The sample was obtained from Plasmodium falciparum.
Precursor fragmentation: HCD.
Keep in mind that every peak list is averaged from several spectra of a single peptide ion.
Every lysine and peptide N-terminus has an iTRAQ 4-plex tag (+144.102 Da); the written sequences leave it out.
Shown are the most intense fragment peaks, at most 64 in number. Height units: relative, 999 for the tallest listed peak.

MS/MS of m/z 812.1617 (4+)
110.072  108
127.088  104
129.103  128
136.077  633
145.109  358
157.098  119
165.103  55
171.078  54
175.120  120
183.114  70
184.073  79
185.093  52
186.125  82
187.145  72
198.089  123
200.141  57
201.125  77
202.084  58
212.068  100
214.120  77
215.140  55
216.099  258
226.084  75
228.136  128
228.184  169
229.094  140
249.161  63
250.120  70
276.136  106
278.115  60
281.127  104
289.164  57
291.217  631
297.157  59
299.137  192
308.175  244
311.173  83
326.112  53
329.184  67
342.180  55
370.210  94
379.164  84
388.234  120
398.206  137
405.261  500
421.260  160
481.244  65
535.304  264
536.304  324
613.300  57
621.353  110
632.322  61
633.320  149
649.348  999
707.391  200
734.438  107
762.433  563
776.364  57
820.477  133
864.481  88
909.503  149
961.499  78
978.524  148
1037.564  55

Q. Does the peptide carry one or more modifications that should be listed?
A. The answer is no.

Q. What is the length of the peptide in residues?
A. 25 residues.

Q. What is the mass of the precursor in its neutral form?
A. 3244.618 Da = 4 × (m/z − 1.00728).

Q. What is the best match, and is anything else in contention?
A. YINNIFQNNNPSNVTNYINTINMNK [confident, 99%]

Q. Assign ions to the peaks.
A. 649.348 is b4; 136.077 is Y immonium; 291.217 is y1; 762.433 is b5; 405.261 is y2; 145.109 is intact tag; 536.304 is y3; 535.304 is b3; 216.099 is TN internal; 308.175 is b1; 299.137 is NPS internal; 421.260 is b2; 909.503 is b6; 633.320 is y4-NH3; 978.524 is y7; 229.094 is NN internal; 398.206 is PSNV internal; 228.136 is IN internal; 198.089 is TN-H2O internal; 388.234 is y2-NH3; 157.098 is PS-CO internal; 621.353 is a4; 734.438 is a5; 276.136 is FQ internal; 281.127 is NPS-H2O internal; 864.481 is y6; 379.164 is TNY internal; 311.173 is INT-H2O internal; 186.125 is NV-CO internal; 184.073 is SN-H2O internal; 961.499 is y7-NH3; 214.120 is NV internal; 201.125 is VT internal; 187.145 is TI-CO internal; 250.120 is NY-CO internal; 183.114 is VT-H2O internal; 329.184 is INT internal; 632.322 is b4-NH3; 278.115 is NY internal; 202.084 is SN internal; 200.141 is IN-CO internal; 613.300 is PSNVTN internal; 215.140 is TI internal; 342.180 is INN internal; 1037.564 is b7; 185.093 is PS internal

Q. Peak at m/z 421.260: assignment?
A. That's b2 at m/z 421.260, in other words the first 2 residues (YI), charge 1+.

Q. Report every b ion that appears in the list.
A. b1, b2, b3, b4, b5, b6 and b7.

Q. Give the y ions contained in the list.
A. y1, y2, y3, y6 and y7.

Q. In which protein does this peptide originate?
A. Metacaspase-2 (MCA2, Q8IL84), residues 906 to 930.